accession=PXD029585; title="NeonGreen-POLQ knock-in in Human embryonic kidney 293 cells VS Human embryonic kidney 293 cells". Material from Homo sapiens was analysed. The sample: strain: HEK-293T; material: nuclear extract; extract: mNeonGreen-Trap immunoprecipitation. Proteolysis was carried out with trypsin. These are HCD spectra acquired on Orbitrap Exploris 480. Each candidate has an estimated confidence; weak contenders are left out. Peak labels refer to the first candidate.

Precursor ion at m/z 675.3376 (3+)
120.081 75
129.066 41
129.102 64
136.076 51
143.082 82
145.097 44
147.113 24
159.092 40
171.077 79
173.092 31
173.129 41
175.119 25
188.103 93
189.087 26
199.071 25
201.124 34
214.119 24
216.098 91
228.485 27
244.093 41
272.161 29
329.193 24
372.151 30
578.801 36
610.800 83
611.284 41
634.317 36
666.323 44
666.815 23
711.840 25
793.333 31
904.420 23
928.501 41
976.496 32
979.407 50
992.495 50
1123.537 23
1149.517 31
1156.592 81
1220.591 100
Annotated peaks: {"147.113": "y1+ +K", "173.092": "b2+ +TA", "129.102": "y1-H2O+", "145.097": "a2+", "120.081": "imm F"}
Hits:
1) TAFVDFVEKEKEPNNEK: low